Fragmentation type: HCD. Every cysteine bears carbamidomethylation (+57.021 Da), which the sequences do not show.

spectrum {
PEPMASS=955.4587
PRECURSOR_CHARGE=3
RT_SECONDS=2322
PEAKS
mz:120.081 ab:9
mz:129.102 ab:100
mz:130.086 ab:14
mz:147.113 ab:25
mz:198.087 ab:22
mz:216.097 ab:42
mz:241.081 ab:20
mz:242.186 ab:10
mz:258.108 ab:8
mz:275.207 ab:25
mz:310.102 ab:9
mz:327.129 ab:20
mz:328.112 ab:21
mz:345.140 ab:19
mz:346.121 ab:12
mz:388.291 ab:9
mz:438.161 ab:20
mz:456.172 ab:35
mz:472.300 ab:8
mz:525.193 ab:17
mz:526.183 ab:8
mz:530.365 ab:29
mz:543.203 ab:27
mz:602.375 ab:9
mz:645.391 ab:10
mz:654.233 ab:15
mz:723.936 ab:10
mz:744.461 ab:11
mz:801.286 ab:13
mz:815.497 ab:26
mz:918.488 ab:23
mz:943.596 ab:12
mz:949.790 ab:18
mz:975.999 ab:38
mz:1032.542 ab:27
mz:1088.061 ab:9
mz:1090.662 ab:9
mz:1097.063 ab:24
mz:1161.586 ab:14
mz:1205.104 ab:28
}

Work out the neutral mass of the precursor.
Subtract 1.00728 from the m/z and multiply the result by 3: 2863.354 Da.

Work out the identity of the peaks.
120.081 → imm. F
129.102 → y(1)-H2O
130.086 → y(1)-NH3
147.113 → y(1)
198.087 → internal SQ-H2O
216.097 → internal SQ
241.081 → b(2)
242.186 → internal LK
258.108 → internal DAA
275.207 → y(2)
310.102 → b(3)-H2O
327.129 → internal ESQ-H2O
328.112 → b(3)
345.140 → internal ESQ
346.121 → internal SEE
388.291 → y(3)
438.161 → b(4)-H2O
456.172 → b(4)
472.300 → y(9)++
525.193 → b(5)-H2O
530.365 → y(5)
543.203 → b(5)
602.375 → y(11)++
645.391 → y(6)
654.233 → b(6)-H2O
723.936 → y(13)++
744.461 → y(7)
801.286 → b(7)
815.497 → y(8)
918.488 → y(16)++
943.596 → y(9)
949.790 → parent-NH3+++
975.999 → y(17)++
1032.542 → y(18)++
1088.061 → y(19)-H2O++
1090.662 → y(10)
1097.063 → y(19)++
1161.586 → y(20)++
1205.104 → y(21)++

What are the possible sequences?
[Gln->pyro-Glu]-QESQSEEIDCNDKDLFKAVDAALKK 99%